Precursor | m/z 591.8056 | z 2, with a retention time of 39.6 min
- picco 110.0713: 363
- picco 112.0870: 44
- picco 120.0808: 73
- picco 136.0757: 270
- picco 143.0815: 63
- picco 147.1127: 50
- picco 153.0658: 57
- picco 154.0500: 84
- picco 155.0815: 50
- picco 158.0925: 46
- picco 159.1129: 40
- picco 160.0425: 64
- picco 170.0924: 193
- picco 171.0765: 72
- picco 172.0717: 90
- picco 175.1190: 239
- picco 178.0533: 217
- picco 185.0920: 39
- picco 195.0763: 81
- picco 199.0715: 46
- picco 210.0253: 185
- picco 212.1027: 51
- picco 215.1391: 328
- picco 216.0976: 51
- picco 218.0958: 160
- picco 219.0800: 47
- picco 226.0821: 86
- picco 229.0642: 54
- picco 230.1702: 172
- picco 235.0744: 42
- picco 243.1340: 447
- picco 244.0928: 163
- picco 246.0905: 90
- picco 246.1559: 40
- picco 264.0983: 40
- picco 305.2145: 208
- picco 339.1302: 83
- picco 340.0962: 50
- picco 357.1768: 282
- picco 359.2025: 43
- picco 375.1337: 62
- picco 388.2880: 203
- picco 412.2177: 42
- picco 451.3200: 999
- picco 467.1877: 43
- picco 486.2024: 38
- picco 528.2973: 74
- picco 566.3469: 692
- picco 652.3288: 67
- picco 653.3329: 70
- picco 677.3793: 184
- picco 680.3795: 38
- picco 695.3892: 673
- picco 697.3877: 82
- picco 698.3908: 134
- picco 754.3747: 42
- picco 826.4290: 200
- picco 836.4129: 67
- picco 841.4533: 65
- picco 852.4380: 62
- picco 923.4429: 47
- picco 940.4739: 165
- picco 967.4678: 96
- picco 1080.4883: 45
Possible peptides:
1. IENMEDK[TMTpro]	very high, 99%
Modifications: a TMTpro tag on K7
Elemental formula: C43[13C]7H84N10[15N]2O18S
Mass error: +3.7 ppm
Cleavages seen: 5 of 6
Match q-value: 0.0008
Protein match: Myosin-binding protein C, cardiac-type (Mybpc3, O70468)
Position in protein: 1045-1051
Taxon: Mus musculus
Observed mass: 1181.597 Da
Identified fragments: a2 (215.1391), EN-28 internal (216.0976), NM-28 internal (218.0958), EN-18 internal (226.0821), b2 (243.1340), EN internal (244.0928), NM internal (246.0905), tag ion (305.2145), b3 (357.1768), ENM internal (375.1337), y1 (451.3200), y2 (566.3469), y3-18 (677.3793), y3 (695.3892), y4 (826.4290), y5-17 (923.4429), y5 (940.4739)

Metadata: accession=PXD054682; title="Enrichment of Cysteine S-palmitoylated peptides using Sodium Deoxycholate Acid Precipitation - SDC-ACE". Organisms in this study: Acyrthosiphon pisum and Mus musculus. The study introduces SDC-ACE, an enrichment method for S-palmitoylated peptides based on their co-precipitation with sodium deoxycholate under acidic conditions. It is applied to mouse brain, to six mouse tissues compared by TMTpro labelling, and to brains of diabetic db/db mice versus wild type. Conditions of this sample: material: tissue membrane protein fraction (pooled TMT mix of six tissues); tmt channels: kidney, heart, brain, liver, brown adipose tissue, white adipose tissue (2 replicates each), tissue mixture; extract: SDC-ACE enriched de-palmitoylated peptides; method: TMTpro labelling, high pH RP fractionation, Orbitrap Exploris 480, HCD; fraction: high pH fraction 04. Digest: trypsin. Fragmentation | HCD.